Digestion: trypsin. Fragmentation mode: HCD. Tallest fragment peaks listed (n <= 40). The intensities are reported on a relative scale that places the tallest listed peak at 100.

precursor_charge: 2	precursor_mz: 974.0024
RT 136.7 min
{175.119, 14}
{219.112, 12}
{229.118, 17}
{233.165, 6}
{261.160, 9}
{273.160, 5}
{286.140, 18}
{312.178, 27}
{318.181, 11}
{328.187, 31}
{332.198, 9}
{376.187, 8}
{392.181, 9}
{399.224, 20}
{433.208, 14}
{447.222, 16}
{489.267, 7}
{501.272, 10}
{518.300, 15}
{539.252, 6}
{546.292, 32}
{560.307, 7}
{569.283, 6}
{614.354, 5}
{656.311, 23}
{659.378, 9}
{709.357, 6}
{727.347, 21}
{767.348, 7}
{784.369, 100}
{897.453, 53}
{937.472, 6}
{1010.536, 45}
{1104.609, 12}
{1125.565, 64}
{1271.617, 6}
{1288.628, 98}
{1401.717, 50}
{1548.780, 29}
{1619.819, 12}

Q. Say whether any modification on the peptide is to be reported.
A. Modifications to report: none.

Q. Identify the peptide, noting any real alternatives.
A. LDVAFLYDLLGASQEHR [0.99]

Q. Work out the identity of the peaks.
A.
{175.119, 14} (y1)
{219.112, 12} (internal AF)
{229.118, 17} (b2)
{233.165, 6} (internal FL-CO)
{261.160, 9} (internal FL)
{273.160, 5} (?)
{286.140, 18} (internal DVA)
{312.178, 27} (y2)
{318.181, 11} (internal VAF)
{328.187, 31} (b3)
{332.198, 9} (internal AFL)
{376.187, 8} (?)
{392.181, 9} (internal LYD)
{399.224, 20} (b4)
{433.208, 14} (internal DVAF)
{447.222, 16} (?)
{489.267, 7} (?)
{501.272, 10} (?)
{518.300, 15} (a5)
{539.252, 6} (internal FLYD)
{546.292, 32} (b5)
{560.307, 7} (?)
{569.283, 6} (y4)
{614.354, 5} (?)
{656.311, 23} (y5)
{659.378, 9} (b6)
{709.357, 6} (?)
{727.347, 21} (y6)
{767.348, 7} (y7-NH3)
{784.369, 100} (y7)
{897.453, 53} (y8)
{937.472, 6} (b8)
{1010.536, 45} (y9)
{1104.609, 12} (?)
{1125.565, 64} (y10)
{1271.617, 6} (?)
{1288.628, 98} (y11)
{1401.717, 50} (y12)
{1548.780, 29} (y13)
{1619.819, 12} (y14)

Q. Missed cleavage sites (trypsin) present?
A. Zero missed sites.